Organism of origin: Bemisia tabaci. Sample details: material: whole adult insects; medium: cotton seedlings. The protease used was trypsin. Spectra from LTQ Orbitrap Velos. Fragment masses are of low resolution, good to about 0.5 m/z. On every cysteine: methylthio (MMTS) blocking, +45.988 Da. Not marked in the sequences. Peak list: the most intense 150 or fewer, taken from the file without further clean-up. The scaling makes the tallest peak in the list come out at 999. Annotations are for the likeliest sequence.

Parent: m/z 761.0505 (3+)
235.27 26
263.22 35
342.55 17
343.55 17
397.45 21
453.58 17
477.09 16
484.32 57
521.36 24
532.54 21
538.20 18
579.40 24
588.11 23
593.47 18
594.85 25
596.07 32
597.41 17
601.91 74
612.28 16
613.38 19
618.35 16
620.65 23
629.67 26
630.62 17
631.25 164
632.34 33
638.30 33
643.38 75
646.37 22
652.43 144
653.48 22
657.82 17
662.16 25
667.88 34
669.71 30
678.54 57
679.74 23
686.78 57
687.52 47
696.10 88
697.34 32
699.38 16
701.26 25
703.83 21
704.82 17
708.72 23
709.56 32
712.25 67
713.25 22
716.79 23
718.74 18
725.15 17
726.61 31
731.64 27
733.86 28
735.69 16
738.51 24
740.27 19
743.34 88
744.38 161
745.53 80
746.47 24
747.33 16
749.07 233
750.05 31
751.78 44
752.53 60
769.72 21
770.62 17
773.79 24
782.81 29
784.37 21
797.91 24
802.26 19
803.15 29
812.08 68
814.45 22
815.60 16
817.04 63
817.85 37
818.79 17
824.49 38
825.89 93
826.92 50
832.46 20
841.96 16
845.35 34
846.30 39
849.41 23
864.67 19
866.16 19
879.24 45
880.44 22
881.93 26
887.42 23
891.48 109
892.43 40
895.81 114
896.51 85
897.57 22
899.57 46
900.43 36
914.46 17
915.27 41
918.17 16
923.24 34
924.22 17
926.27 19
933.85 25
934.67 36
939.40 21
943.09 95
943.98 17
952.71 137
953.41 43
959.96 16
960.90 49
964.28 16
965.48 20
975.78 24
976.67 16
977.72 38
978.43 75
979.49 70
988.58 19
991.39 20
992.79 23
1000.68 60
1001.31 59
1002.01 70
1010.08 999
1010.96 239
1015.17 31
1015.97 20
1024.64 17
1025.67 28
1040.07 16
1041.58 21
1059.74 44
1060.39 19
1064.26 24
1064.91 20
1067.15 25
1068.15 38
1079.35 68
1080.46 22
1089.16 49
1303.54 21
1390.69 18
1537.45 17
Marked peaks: {"263.22": "b2", "631.25": "y5", "632.34": "y5 isotope", "652.43": "b11++ or y11-H2O++", "696.10": "b12++", "744.38": "y6", "745.53": "y6 isotope", "825.89": "b14++", "891.48": "y7", "892.43": "y7 isotope", "895.81": "y15++", "943.09": "b16++", "952.71": "y16++", "978.43": "y8", "1010.08": "y17++"}
Proposed sequence: YVDLTRPDELTSFIFSYSK
Assignment confidence: 0.99
Mods: none
Monoisotopic mass: 2280.1314 Da
Precursor mass error: -0.8 ppm
Intensity explained: 35%
Protein match: Uncharacterized protein (BEMITA_LOCUS6364, A0A9P0F0Z5)
Measured neutral mass: 2280.130 Da
Residues whose order the peaks leave open: Y1-V2, T5-T11, F15-S16, Y17-K19